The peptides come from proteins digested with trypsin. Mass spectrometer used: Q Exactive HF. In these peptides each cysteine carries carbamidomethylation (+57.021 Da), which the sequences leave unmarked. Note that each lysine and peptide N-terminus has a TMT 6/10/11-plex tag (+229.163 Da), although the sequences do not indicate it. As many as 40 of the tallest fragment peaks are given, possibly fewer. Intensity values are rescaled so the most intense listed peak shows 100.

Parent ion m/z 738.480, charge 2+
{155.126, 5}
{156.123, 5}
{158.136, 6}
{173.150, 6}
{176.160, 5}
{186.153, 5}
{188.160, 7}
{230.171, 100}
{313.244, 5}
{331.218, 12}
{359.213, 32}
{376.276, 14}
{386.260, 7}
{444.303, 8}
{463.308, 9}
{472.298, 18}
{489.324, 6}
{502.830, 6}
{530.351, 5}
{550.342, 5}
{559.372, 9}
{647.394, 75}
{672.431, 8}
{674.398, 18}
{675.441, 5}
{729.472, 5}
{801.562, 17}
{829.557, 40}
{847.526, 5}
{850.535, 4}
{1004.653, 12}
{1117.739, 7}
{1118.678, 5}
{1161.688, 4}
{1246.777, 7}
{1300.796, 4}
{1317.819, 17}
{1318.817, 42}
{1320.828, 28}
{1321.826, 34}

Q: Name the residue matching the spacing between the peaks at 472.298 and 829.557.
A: They sit 357.259 apart, and that matches lysine (K) with a TMT 6/10/11-plex tag (residue mass 357.258).

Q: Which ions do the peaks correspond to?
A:
376.276 → y1 +K
463.308 → y2 +S
550.342 → y3 +S
647.394 → y4 +P
1004.653 → y5 +K
502.830 → y5^2+
1117.739 → y6 +I
559.372 → y6^2+
359.213 → b1 +E
472.298 → b2 +I
829.557 → b3 +K
331.218 → a1
444.303 → a2
801.562 → a3
729.472 → precursor-H2O^2+
230.171 → whole tag

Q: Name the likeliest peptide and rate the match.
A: EIKPSSK
Match probability: 95%

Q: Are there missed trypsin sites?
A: Zero.

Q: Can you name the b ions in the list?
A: b1, b2 and b3.